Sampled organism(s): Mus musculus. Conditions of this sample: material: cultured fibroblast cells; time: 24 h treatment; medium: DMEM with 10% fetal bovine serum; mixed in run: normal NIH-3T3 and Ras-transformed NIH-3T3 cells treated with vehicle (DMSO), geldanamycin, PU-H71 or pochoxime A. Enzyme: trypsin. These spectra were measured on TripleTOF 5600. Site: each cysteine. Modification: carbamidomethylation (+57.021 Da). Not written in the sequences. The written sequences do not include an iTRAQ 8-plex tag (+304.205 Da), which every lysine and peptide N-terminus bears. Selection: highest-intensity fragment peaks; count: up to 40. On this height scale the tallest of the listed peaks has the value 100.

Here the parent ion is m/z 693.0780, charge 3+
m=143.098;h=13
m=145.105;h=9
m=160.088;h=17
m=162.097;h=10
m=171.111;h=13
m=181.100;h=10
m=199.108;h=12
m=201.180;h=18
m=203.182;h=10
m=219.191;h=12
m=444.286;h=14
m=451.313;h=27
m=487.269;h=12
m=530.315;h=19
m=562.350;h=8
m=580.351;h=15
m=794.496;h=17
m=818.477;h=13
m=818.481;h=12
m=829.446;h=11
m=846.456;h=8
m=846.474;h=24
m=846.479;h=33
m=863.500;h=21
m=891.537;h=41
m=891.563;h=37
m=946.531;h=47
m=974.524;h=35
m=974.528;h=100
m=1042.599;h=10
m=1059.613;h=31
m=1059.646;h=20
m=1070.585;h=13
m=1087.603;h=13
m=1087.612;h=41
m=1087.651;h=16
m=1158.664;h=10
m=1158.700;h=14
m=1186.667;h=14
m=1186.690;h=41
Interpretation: RQQEQLVPTLEK, confident
Mods: only the fixed ones; Formula: C77[13C]14H157N25[15N]2O27; Calculated mass: 2076.2153 Da; Precursor mass error: -1.5 ppm; Intensity explained: 54%; Cleavages seen: 7 of 11; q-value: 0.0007; Species: Mus musculus; Precursor neutral mass: 2076.212 Da
Peaks accounted for: y1+ = 451.313, y2+ = 580.351, y4+ = 794.496, y5+ = 891.537, b4+ = 846.474, b5+ = 974.528, b6+ = 1087.612, b7+ = 1186.690, y2-H2O+ = 562.350, b4-NH3+ = 829.446, b6-NH3+ = 1070.585, a4+ = 818.477, a5+ = 946.531, a6+ = 1059.613, PT-CO internal = 171.111, PT internal = 199.108